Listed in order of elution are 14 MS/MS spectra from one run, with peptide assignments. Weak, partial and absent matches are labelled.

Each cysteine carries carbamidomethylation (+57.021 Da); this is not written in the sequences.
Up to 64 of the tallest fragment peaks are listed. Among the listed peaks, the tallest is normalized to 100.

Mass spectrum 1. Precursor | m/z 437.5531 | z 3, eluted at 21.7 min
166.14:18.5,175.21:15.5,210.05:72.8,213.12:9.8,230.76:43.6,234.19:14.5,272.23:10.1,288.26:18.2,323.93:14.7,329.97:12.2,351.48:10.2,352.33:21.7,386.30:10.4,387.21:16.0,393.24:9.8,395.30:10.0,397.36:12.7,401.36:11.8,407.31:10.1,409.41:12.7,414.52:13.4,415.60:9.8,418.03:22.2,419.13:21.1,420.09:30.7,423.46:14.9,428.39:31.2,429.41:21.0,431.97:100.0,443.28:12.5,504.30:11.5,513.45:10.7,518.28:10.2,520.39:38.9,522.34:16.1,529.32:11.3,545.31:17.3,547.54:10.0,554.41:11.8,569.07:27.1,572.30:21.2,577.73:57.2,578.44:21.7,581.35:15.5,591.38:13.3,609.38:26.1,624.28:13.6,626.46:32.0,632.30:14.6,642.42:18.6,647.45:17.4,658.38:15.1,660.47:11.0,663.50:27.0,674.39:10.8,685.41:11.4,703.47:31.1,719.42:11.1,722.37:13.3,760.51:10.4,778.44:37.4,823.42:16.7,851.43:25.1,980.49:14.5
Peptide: RDYSSLEERR (0.98)
Explained intensity: 35% | Bond coverage: 8 of 9 | Observed mass: 1309.637 Da | Order taken from the database: Y3-S4
Peak identities:
431.97 p-H2O^3+
577.73 y9^2+
230.76 y3^2+
520.39 y8^2+
569.07 b9^2+ or y9-H2O^2+
609.38 b5
851.43 b7
572.30 y4-NH3
522.34 b4
175.21 y1
980.49 b8
722.37 b6
443.28 y3-NH3
504.30 b4-H2O
272.23 b2
395.30 y6^2+

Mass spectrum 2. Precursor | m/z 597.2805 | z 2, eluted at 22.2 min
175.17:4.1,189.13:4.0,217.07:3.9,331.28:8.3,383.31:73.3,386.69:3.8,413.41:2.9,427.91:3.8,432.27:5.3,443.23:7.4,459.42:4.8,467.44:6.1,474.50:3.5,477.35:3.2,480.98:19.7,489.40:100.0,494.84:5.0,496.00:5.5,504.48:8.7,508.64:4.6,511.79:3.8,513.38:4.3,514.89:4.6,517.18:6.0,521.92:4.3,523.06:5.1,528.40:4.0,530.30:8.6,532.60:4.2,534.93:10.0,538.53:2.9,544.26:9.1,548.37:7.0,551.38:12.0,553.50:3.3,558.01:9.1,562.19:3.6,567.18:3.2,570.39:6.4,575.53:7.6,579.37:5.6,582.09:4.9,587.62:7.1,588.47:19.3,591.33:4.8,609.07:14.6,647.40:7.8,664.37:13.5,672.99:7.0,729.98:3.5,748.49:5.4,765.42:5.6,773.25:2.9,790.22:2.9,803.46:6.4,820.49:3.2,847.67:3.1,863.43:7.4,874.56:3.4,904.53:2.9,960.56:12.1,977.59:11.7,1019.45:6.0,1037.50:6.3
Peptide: SEPDTGFERR (0.90)
Explained intensity: 50% | Bond coverage: 5 of 9 | Observed mass: 1192.546 Da | Order taken from the database: S1-E2, P3-D4, G6-E8
Peak identities:
489.40 y8^2+
383.31 y6^2+
588.47 p-H2O^2+
664.37 y5
960.56 y8-NH3
977.59 y8
530.30 b5
331.28 y2
647.40 y5-NH3
1019.45 b9
765.42 y6
748.49 y6-NH3
175.17 y1
189.13 a2
217.07 b2

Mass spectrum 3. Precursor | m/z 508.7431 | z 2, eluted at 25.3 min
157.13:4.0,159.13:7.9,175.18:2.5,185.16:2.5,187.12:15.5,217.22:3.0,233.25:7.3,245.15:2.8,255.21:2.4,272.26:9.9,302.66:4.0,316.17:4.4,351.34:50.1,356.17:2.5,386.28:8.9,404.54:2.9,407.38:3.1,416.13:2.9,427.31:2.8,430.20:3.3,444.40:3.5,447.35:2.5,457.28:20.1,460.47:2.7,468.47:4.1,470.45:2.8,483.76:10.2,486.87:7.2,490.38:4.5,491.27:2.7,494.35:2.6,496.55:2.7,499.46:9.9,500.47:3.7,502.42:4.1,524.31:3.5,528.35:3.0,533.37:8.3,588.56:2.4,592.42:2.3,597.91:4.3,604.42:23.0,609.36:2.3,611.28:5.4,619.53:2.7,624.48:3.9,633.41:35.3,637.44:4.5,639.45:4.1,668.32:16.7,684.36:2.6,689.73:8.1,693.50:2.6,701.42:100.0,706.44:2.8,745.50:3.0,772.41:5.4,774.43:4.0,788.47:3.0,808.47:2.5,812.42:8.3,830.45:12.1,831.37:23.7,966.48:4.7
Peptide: GEEPFANPR (0.98)
Explained intensity: 53% | Bond coverage: 7 of 8 | Observed mass: 1015.472 Da | Order taken from the database: G1-E2
Peak identities:
701.42 y6
351.34 y6^2+
604.42 y5
457.28 y4
187.12 b2
830.45 y7
272.26 y2
386.28 y3
812.42 y7-H2O
159.13 a2
316.17 b3
302.66 y5^2+
157.13 y1-H2O
745.50 b7
684.36 y6-NH3
175.18 y1
255.21 y2-NH3

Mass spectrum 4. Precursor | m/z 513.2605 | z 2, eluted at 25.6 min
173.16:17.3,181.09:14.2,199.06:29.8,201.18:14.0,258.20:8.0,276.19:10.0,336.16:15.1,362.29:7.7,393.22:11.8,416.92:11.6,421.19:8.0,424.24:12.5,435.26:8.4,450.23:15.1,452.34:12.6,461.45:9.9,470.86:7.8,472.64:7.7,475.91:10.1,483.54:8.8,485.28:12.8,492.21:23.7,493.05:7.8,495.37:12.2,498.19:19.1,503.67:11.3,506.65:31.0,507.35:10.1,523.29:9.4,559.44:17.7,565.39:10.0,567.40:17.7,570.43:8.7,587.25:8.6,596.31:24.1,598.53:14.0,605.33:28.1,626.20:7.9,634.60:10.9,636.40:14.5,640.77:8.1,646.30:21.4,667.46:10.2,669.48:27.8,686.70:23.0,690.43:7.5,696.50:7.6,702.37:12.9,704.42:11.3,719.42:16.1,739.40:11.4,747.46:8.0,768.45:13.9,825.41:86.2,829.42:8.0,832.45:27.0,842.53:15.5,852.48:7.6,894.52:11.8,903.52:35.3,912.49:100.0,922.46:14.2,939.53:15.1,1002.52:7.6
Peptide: LSGYITDEK (0.95)
Explained intensity: 30% | Bond coverage: 6 of 8 | Observed mass: 1024.506 Da | Order taken from the database: T6-D7, E8-K9
Peak identities:
912.49 y8
825.41 y7
605.33 y5
492.21 y4
173.16 a2
201.18 b2
768.45 y6
276.19 y2
421.19 b4
493.05 y4 isotope

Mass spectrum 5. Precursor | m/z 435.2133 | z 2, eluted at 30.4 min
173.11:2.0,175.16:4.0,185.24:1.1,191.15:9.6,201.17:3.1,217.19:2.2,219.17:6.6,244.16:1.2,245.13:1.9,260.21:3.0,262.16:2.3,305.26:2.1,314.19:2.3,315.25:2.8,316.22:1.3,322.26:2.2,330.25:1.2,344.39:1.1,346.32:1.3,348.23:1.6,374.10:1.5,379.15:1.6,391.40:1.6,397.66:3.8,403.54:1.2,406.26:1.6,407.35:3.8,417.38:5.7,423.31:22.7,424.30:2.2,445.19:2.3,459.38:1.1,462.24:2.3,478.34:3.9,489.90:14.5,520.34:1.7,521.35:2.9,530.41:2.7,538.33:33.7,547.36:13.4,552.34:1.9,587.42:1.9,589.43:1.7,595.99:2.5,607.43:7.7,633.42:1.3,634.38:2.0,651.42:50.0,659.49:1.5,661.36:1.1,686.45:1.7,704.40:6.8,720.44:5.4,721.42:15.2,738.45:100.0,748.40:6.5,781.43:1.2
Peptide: MSLDTFR (0.98)
Explained intensity: 70% | Bond coverage: 6 of 6 | Observed mass: 868.412 Da | Order taken from the database: none
Peak identities:
738.45 y6
651.42 y5
538.33 y4
423.31 y3
721.42 y6-NH3
191.15 a2
219.17 b2
720.44 y6-H2O
175.16 y1
201.17 b2-H2O
521.35 y4-NH3
315.25 b3-NH3
530.41 b5-H2O
314.19 b3-H2O
424.30 y3 isotope
322.26 y2
305.26 y2-NH3
634.38 y5-NH3

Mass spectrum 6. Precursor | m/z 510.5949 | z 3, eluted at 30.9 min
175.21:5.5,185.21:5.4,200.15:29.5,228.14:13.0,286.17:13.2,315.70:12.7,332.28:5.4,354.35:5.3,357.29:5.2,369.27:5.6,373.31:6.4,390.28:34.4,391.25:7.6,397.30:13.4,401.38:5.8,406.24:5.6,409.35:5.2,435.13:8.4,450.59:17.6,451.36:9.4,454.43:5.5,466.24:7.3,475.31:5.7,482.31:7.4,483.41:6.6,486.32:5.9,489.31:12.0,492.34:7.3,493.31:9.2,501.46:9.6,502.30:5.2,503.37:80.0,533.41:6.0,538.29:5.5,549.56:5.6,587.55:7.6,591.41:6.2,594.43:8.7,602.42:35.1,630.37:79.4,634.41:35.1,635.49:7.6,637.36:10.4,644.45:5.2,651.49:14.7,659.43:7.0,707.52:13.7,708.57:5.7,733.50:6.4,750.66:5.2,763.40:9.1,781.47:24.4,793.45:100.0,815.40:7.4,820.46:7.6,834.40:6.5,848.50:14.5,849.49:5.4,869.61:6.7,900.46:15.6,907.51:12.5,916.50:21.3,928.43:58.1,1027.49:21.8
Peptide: LDDHGVSGFVINTR (0.99)
Explained intensity: 33% | Bond coverage: 8 of 13 | Observed mass: 1528.763 Da | Order taken from the database: L1-D2, D3-G5, S7-G8, N12-T13
Peak identities:
503.37 y4
928.43 b9
602.42 y5
390.28 y3
781.47 b8
1027.49 b10
651.49 y12^2+
637.36 b6
763.40 b8-H2O
373.31 y3-NH3
486.32 y4-NH3
538.29 b5
175.21 y1

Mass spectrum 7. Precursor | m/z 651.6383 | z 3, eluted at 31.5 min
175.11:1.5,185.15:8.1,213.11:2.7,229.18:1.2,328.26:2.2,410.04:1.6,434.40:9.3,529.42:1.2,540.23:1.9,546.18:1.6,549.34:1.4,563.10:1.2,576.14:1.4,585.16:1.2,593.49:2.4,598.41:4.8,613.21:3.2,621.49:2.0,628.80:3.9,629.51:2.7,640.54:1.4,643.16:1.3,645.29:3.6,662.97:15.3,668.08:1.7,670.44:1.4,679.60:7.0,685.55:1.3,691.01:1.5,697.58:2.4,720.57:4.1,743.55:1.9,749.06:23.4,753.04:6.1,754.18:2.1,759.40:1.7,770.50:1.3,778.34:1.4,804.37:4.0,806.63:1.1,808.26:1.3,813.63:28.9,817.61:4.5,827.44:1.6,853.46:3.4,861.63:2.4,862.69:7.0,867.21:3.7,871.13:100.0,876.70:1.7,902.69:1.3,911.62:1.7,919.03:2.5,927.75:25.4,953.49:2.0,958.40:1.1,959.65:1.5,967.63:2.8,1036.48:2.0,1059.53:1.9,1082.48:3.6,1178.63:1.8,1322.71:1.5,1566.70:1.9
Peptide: VLDEGDEAAADYREMLR (0.99)
Explained intensity: 68% | Bond coverage: 8 of 16 | Observed mass: 1951.893 Da | Order taken from the database: A8-D11, Y12-R17
Peak identities:
871.13 y15^2+
813.63 y14^2+
927.75 y16^2+
749.06 y13^2+
662.97 y11^2+
434.40 y6^2+
185.15 a2
598.41 y10^2+
720.57 y12^2+
804.37 y14-H2O^2+
867.21 y6
213.11 b2
328.26 b3
1036.48 y8-NH3

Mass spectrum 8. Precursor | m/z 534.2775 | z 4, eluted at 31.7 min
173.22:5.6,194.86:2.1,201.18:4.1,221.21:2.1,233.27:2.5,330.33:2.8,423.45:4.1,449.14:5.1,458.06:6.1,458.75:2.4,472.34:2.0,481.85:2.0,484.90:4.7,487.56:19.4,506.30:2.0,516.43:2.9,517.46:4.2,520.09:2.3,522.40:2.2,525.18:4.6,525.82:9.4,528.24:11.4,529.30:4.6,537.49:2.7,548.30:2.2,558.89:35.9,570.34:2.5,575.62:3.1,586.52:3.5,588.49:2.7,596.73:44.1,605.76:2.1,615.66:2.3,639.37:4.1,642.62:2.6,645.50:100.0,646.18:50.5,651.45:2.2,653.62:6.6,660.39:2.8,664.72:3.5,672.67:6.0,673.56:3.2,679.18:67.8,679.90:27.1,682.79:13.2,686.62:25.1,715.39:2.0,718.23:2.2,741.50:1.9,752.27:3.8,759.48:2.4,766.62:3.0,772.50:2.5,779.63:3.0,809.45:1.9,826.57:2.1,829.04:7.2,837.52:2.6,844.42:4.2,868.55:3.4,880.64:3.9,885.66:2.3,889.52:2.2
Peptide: VTFIVDDRDVESAVAEGRR (0.90)
Explained intensity: 57% | Bond coverage: 5 of 18 | Observed mass: 2133.081 Da | Order taken from the database: D6-R19
Peak identities:
645.50 b11^2+ or y17^3+
679.18 y18^3+
596.73 y16^3+
558.89 y15^3+
679.90 b12-H2O^2+
487.56 y13^3+ or y9^2+
528.24 y10-H2O^2+
525.82 y14^3+
173.22 a2
201.18 b2
837.52 y15^2+
570.34 y5-H2O

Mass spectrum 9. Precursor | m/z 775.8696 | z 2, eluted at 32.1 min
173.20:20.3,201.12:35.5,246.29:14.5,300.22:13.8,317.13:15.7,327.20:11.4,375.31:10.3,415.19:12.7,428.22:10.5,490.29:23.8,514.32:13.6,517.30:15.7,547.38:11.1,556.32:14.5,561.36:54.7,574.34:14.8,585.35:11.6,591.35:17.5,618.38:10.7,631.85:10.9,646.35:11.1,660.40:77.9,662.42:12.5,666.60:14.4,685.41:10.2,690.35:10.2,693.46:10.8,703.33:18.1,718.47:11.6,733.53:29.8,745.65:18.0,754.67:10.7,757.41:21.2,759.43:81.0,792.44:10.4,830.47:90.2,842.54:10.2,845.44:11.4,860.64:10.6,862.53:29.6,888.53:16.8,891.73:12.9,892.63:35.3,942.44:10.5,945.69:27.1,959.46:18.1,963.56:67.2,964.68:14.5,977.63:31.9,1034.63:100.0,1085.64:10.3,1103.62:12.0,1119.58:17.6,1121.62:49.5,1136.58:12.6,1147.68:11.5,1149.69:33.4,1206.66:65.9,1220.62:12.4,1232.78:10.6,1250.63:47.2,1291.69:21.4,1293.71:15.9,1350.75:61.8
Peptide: AEGSGDGFAVVADEVK (0.99)
Explained intensity: 52% | Bond coverage: 13 of 15 | Observed mass: 1549.725 Da | Order taken from the database: A1-E2, V15-K16
Peak identities:
1034.63 y10
830.47 y8
759.43 y7
660.40 y6
1206.66 y12
1350.75 y14
561.36 y5
201.12 b2
1149.69 y11
977.63 y9
490.29 y4
173.20 a2
703.33 b8-H2O
1293.71 y13
317.13 a4
517.30 b6
574.34 b7
556.32 b7-H2O
246.29 y2
327.20 b4-H2O
792.44 b9
375.31 y3

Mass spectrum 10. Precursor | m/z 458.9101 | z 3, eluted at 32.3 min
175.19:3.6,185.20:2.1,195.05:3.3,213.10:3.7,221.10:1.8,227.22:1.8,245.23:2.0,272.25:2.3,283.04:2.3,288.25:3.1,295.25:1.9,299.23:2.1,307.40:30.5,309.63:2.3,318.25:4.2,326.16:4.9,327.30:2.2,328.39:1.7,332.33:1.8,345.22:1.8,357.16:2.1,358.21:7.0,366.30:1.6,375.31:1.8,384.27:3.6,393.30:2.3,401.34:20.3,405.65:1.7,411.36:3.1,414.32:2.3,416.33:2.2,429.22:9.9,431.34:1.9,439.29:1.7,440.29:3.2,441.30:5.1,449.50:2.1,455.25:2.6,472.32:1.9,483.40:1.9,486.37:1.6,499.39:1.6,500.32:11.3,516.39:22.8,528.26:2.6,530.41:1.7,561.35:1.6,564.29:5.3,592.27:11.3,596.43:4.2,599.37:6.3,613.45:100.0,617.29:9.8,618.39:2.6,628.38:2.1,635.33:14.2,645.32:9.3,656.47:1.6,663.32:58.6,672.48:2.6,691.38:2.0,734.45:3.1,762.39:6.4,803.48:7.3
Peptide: GHYAYAVPDLIR (0.99)
Explained intensity: 70% | Bond coverage: 10 of 11 | Observed mass: 1373.708 Da | Order taken from the database: G1-H2
Peak identities:
613.45 y5
663.32 b6
307.40 y5^2+
516.39 y4
401.34 y3
635.33 a6
500.32 y9-H2O^2+
592.27 b5
429.22 b4
645.32 b6-H2O
358.21 b3
762.39 b7
175.19 y1
195.05 b2
288.25 y2

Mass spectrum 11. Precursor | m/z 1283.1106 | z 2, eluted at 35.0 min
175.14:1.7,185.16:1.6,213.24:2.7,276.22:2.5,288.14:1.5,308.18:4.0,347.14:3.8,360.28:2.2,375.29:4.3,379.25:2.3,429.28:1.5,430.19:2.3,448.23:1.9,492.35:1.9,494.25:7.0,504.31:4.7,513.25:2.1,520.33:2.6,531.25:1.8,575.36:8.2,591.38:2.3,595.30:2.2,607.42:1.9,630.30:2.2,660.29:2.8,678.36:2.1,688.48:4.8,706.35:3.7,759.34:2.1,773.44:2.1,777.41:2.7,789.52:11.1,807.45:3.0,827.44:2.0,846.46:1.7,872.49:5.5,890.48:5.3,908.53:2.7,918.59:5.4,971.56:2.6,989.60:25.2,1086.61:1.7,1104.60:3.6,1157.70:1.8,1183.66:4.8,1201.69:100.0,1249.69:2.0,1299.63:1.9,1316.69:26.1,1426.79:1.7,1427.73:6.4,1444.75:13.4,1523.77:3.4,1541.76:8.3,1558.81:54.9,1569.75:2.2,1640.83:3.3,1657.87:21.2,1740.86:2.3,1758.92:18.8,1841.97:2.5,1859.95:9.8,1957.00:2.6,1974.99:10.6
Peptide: VIFCADTTVNQDPDAETLAEVTR (0.99)
Explained intensity: 86% | Bond coverage: 20 of 22 | Observed mass: 2564.207 Da | Order taken from the database: V1-I2, P13-D14
Peak identities:
1201.69 y11
1558.81 y14
1316.69 y12
989.60 y9
1657.87 y15
1758.92 y16
1444.75 y13
789.52 y7
1974.99 y18
1859.95 y17
1541.76 y14-NH3
575.36 y5
1427.73 y13-NH3
918.59 y8
890.48 b8-H2O
688.48 y6
1183.66 y11-H2O
504.31 y4
375.29 y3
706.35 b6
1640.83 y15-NH3
807.45 b7
213.24 b2
908.53 b8
1957.00 y18-H2O
520.33 b4
971.56 y9-H2O
1841.97 y17-H2O
276.22 y2
591.38 b5
1740.86 y16-H2O
360.28 b3
678.36 a6
1249.69 b11
1299.63 y12-NH3
492.35 a4
1086.61 y10-H2O
175.14 y1
1426.79 y13-H2O
185.16 a2

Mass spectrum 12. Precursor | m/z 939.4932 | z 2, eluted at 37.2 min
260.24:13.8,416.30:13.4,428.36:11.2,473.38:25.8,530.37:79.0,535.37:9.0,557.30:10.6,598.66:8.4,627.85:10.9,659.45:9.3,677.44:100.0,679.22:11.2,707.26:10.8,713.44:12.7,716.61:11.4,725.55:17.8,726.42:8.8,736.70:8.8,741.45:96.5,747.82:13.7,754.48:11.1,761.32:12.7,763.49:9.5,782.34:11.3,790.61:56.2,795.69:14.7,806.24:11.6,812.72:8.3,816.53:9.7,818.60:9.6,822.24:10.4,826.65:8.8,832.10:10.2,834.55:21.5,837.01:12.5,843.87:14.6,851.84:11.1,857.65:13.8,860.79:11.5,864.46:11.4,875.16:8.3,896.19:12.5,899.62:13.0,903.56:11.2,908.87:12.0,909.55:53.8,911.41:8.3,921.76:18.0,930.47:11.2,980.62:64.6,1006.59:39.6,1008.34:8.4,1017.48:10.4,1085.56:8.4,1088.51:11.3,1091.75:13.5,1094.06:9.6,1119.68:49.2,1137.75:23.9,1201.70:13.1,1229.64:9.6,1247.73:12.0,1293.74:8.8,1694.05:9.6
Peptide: no reliable match
Observed mass: 1876.972 Da

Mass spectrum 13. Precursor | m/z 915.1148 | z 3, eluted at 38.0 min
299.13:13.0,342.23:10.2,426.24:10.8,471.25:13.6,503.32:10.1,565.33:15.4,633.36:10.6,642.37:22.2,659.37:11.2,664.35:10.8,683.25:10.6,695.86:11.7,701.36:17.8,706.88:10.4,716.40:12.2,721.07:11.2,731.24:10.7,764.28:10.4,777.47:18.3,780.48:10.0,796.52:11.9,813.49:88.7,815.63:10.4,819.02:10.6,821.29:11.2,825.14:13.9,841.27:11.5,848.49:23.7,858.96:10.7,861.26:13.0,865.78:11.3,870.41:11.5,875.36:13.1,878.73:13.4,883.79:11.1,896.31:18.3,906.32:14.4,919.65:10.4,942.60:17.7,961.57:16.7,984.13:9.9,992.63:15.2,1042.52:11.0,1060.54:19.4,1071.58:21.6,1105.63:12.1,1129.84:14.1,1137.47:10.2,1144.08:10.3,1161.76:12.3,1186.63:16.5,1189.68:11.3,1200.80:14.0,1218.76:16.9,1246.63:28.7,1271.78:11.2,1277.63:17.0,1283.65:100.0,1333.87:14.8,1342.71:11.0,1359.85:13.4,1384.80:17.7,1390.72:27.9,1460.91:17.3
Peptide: GKDGDLDFLVEGLTPDEEPGGVDLQK (0.99)
Explained intensity: 47% | Bond coverage: 15 of 25 | Observed mass: 2742.323 Da | Order taken from the database: G1-D7, G21-V22, D23-K26
Peak identities:
1283.65 y12
813.49 y8
1246.63 b12
848.49 b8
642.37 y6-NH3 or y12^2+
1071.58 y10
1060.54 b10
701.36 b7
1384.80 y13
942.60 y9
1460.91 b14
961.57 b9
1186.63 y11
1359.85 b13
716.40 y7
796.52 y8-NH3
1189.68 b11
659.37 y6
731.24 b14^2+
503.32 y4

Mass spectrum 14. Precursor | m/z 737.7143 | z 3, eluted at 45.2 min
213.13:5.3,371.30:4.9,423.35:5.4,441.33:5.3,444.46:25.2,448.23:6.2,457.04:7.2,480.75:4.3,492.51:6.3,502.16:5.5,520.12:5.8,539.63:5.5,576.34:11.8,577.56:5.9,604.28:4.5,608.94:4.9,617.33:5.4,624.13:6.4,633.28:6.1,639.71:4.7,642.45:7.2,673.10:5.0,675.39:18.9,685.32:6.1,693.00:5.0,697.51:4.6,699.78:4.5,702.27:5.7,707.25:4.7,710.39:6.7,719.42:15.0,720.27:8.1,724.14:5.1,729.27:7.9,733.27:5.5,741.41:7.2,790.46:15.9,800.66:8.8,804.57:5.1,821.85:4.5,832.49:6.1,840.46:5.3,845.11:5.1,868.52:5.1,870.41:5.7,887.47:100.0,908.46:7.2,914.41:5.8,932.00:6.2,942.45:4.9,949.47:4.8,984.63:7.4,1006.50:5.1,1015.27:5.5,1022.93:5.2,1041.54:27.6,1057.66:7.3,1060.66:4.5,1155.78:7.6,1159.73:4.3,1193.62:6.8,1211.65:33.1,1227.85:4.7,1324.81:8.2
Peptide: DPPLDDFLAGLGIPDVGATTAR (0.99)
Explained intensity: 50% | Bond coverage: 11 of 21 | Observed mass: 2210.121 Da | Order taken from the database: D1-P2, P3-L4, D5-A9, G17-A18, T19-R22
Peak identities:
887.47 y9
1211.65 b12
1041.54 b10
444.46 y9^2+
675.39 y7
790.46 y8
576.34 y6
1324.81 b13
984.63 b9
1057.66 y11
1193.62 b12-H2O
448.23 y4
423.35 b4
213.13 b2
1227.85 y13

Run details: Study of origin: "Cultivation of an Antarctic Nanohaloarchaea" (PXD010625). Experimental condition: run type: fraction series; organism: Candidatus Nanohaloarchaeum antarcticus with Halorubrum lacusprofundi (enrichment co-culture); material: cells (whole cell protein extract); extract: SDS-PAGE gel slice, in-gel trypsin digest; fraction: gel slice 95-175 kDa. The digesting enzyme was trypsin. Note that the instrument was Orbitrap Fusion Lumos. Fragment masses are of low resolution, good to about 0.5 m/z.